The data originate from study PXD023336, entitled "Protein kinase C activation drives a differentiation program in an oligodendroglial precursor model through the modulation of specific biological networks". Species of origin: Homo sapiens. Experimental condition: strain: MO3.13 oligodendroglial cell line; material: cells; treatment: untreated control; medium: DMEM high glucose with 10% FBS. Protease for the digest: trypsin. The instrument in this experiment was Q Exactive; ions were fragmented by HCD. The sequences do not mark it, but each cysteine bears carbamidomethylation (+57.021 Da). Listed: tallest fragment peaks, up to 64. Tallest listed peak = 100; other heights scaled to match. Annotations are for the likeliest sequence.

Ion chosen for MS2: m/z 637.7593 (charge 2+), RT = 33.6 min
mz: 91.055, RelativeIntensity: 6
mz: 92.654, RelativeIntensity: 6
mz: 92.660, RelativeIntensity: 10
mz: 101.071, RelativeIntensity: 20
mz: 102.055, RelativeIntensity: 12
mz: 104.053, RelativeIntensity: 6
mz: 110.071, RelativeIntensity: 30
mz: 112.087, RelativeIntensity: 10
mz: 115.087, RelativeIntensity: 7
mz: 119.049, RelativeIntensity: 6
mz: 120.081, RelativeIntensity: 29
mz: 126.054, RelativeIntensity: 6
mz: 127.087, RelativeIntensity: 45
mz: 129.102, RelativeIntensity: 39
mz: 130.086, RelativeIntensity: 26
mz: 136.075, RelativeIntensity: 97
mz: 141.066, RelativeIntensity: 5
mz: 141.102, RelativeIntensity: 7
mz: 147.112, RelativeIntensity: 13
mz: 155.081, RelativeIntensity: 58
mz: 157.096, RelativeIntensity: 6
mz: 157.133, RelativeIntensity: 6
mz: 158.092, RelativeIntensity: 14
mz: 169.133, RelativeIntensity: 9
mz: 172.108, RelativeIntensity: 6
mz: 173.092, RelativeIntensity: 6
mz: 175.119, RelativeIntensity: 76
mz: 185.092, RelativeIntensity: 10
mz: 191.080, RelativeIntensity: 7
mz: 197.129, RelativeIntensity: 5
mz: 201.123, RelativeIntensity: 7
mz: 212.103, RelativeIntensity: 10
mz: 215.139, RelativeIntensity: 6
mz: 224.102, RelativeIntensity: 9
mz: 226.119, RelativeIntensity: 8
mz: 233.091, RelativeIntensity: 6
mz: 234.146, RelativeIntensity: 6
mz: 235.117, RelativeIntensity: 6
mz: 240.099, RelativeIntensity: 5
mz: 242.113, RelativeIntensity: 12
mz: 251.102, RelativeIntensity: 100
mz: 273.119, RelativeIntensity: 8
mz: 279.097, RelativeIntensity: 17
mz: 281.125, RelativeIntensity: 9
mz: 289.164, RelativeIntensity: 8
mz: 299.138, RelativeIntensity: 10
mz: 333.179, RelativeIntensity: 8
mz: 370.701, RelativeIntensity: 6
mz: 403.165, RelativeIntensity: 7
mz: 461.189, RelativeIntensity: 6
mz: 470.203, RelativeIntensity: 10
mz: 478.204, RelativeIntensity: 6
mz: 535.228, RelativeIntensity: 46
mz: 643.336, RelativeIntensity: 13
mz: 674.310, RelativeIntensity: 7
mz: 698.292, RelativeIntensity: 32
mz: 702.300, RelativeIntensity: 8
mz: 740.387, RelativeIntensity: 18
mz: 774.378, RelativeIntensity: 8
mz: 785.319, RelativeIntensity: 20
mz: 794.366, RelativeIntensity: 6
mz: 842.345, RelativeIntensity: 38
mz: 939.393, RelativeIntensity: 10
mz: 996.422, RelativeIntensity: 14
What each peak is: y(1) = 175.119 | y(4) = 478.204 | y(5) = 535.228 | y(6) = 698.292 | y(7) = 785.319 | y(8) = 842.345 | y(9) = 939.393 | y(9)++ = 470.203 | y(10) = 996.422 | b(2) = 279.097 | y(1)-NH3 = 158.092 | y(2)-NH3 = 273.119 | a(2) = 251.102 | internal-GP-CO = 127.087 | internal-GP = 155.081 | internal-GPG = 212.103 | internal-PGS-H2O = 224.102 | internal-PGS = 242.113 | imm(M) = 104.053 | imm(R-NH3) = 112.087 | imm(Y) = 136.075
Possible identities:
1) DYGPGSYGGMDR (99%)
Modifications: none
Formula: C53H75N15O20S
Monoisotopic mass: 1273.5034 Da
Error: +0.5 ppm
Explained intensity: 59%
From protein: DBIRD complex subunit ZNF326 (ZNF326, Q5BKZ1)
Organism: Homo sapiens
Residues whose order the peaks leave open: D1-Y2, G9-D11